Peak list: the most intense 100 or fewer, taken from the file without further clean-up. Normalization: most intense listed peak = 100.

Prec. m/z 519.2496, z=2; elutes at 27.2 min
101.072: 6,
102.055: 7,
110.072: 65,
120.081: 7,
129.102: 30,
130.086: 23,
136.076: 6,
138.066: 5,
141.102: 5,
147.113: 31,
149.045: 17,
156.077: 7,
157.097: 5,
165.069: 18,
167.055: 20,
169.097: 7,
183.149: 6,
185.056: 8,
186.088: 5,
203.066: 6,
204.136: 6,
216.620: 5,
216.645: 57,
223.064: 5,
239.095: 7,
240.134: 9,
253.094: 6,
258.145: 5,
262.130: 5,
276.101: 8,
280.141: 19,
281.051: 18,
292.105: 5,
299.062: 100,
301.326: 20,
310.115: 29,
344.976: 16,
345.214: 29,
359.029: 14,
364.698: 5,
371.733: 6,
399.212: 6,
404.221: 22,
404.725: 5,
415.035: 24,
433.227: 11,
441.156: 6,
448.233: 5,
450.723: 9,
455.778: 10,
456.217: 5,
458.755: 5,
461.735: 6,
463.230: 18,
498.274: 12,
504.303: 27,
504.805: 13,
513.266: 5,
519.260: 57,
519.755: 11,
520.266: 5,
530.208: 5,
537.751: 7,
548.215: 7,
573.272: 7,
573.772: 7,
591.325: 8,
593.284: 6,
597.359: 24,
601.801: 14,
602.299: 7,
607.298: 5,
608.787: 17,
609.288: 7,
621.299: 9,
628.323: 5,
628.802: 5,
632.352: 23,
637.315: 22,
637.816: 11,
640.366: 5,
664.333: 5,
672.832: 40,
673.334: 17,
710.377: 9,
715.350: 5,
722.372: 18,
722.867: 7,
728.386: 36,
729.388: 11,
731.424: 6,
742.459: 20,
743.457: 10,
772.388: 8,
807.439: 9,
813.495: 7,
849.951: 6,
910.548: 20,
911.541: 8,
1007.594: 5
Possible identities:
#1 DDPLHDPTK, probability 99%
Mods: none
Precursor error: +2.0 ppm
Bonds covered: 5 of 8
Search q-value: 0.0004
Neutral mass: 1036.485 Da
Stretches of unproven order: L4-D6, P7-T8
Peak annotations:
110.07,imm. H
129.10,y1-H2O
130.09,y1-NH3
147.11,y1
203.07,a2
345.21,y3
404.22,y7(2+)
404.73,y7(2+) iso1
461.74,y8(2+)
710.38,y6
807.44,y7
Likely interfering peptide: M[Oxidation]QGQSPPAPTRGIAK, 3+, precursor 518.94. Ions: b2 276.10, b5 548.22, y7 742.46, y8 813.50, y9 910.55, y10 1007.59

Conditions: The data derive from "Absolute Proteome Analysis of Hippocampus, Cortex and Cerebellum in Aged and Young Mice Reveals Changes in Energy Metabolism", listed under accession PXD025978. Species of origin: Mus musculus. Sample details: strain: C57BL/10J; extract: SDS lysate, MED FASP LysC and trypsin digest. Protease: trypsin. Mass spectrometer Q Exactive HF, fragmentation HCD.